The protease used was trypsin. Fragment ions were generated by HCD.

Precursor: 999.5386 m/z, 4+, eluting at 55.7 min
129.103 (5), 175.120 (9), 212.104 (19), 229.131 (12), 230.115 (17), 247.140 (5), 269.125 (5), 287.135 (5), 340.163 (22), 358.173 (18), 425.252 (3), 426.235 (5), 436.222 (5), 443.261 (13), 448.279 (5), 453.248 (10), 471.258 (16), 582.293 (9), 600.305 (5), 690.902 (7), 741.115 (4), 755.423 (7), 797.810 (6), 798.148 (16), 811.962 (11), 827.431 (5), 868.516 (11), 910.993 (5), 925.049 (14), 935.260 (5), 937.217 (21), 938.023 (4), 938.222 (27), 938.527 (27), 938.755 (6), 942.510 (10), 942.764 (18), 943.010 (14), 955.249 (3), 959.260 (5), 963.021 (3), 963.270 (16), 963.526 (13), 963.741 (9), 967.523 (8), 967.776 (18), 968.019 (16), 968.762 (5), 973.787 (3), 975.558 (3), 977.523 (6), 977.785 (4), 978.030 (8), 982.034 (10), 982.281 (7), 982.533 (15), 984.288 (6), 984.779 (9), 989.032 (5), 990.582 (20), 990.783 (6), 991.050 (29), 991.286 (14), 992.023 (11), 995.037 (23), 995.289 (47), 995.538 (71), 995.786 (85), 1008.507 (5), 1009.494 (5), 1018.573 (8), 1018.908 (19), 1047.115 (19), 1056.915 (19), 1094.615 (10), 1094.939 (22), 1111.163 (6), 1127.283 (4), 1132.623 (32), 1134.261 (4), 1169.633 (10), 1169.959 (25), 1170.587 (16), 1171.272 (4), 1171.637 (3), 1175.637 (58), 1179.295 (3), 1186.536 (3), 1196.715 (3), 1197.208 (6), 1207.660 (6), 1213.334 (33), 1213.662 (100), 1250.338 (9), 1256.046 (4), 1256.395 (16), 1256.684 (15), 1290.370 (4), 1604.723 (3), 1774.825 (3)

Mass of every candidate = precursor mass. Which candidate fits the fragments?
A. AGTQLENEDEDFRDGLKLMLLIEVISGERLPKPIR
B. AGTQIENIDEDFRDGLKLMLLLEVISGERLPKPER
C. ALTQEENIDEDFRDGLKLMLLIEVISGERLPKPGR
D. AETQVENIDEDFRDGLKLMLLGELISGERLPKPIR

The answer is B.

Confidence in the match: secure
Ion assignments: y(1) = 175.12, b(3)-H2O = 212.10, b(3) = 230.12, y(2)-NH3 = 287.14, b(4)-H2O = 340.16, b(4) = 358.17, a(5) = 443.26, y(7)++ = 448.28, b(5)-H2O = 453.25, b(5) = 471.26, b(6)-H2O = 582.29, b(6) = 600.31, y(12)++ = 690.90, y(19)+++ = 741.12, y(13)++ = 755.42, y(21)+++ = 797.81, y(21)+++ 13C = 798.15, y(14)++ = 811.96, b(8) = 827.43, y(15)++ = 868.52, y(16)++ = 925.05, y(24)+++ = 937.22, y(33)++++ = 967.52, y(33)++++ 13C = 967.78, y(33)++++ 13C2 = 968.02, y(25)+++ = 975.56, y(17)++ = 990.58, precursor-H2O++++ = 995.04, precursor-NH3++++ = 995.29, precursor-NH3++++ 13C = 995.54, precursor-NH3++++ 13C2 = 995.79, b(18)++ = 1008.51, y(26)+++ = 1018.57, y(26)+++ 13C = 1018.91, y(18)++ = 1047.12, y(27)+++ = 1056.92, y(28)+++ = 1094.62, y(19)++ = 1111.16, y(29)+++ = 1132.62, y(30)+++ = 1175.64, b(11) = 1186.54, y(31)+++ = 1213.33, y(31)+++ 13C = 1213.66, b(14) = 1604.72, b(16) = 1774.83